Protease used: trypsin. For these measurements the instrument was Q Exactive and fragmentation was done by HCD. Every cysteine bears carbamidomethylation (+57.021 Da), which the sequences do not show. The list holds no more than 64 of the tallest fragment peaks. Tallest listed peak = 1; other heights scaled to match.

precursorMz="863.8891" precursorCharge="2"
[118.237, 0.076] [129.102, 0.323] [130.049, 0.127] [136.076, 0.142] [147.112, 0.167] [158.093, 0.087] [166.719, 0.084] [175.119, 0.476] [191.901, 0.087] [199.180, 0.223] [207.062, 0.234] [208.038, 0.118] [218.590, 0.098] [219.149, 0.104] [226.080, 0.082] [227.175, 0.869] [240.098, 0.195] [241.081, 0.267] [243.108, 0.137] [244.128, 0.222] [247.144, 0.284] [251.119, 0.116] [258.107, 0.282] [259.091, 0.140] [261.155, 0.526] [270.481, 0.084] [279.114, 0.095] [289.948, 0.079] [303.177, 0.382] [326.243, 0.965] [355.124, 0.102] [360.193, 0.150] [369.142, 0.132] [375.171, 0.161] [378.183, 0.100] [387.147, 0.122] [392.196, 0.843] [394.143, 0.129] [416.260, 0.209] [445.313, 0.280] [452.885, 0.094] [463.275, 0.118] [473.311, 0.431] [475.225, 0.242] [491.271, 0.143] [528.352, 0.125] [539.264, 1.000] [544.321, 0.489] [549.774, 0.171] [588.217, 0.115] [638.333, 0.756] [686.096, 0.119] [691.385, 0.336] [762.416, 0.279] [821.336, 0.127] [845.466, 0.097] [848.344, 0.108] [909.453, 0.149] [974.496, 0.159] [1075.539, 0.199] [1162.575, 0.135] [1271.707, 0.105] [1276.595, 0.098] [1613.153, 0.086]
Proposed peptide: (ac)-SEQNSTEM(ox)AFQIQR
Reliability: confident
Mods: acetylation on the N-terminus and oxidation on M8
Formula: C70H111N21O28S
Bonds covered: 11 of 13
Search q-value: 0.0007
Measured neutral mass: 1725.764 Da
Identified fragments: 130.049 (b1) | 158.093 (y1-NH3) | 175.119 (y1) | 241.081 (b2-H2O) | 259.091 (b2) | 303.177 (y2) | 369.142 (b3-H2O) | 387.147 (b3) | 416.260 (y3) | 544.321 (y4) | 588.217 (b5) | 691.385 (y5) | 762.416 (y6) | 909.453 (y7) | 974.496 (y8-CH4SO) | 1162.575 (y10-CH4SO)